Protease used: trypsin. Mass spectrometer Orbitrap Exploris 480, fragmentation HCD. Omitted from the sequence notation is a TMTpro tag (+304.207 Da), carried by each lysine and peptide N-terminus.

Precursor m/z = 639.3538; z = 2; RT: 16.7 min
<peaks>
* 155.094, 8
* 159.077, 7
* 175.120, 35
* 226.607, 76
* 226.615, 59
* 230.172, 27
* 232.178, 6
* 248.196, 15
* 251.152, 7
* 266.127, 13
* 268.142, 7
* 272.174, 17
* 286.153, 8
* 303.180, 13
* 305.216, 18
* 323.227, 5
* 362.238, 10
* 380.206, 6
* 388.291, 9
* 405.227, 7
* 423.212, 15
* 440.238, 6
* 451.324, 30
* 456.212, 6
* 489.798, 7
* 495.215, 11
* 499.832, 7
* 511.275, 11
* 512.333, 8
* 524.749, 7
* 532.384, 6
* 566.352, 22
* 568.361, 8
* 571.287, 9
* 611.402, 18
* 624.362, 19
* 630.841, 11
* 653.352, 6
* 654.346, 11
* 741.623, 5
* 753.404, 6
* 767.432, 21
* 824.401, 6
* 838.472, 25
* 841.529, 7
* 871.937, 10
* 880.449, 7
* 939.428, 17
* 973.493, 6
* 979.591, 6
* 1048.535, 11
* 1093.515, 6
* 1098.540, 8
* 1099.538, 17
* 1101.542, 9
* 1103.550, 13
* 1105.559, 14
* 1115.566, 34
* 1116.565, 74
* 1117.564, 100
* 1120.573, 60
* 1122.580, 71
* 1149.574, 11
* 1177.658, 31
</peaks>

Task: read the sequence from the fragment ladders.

Neutral precursor mass: 1276.693 Da, from m/z 639.3538 at charge 2+.

y series | from C-terminus | start H2O + H+ (19.018):
y1 175.120: +156.102 = R
y2 303.180: +128.060 = Q
y3 440.238: +137.058 = H
y4 511.275: +71.037 = A
y5 624.362: +113.087 = L/I
y6 753.404: +129.042 = E
Between the last y ion and the whole peptide (MH+): 524.30 = maybe G + Y, after taking off the terminal +304.21; order not shown

b series read N-terminus first; origin at a proton (1.007):
b1 362.238: +361.231 = G with the terminal +304.21
b3 654.346: +292.108 = maybe E + Y; order not shown
b4 767.432: +113.086 = L/I
b5 838.472: +71.040 = A
Final b -> MH+ less water: 421.22 = an unresolved gap

Across the two ladders, b 362.238 to the complement of y 753.404: 163.07 = Y

The peptide in the match is GYELAHQR, at 1276.685 Da by calculation. Caveat: nothing in these steps tells L from I.

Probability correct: 99%
Peaks accounted for: 175.120 y1; 303.180 y2; 440.238 y3; 511.275 y4; 624.362 y5; 753.404 y6; 362.238 b1; 654.346 b3; 767.432 b4; 838.472 b5; 286.153 y2-NH3; 423.212 y3-NH3; 630.841 prec-NH3 2+; 305.216 intact tag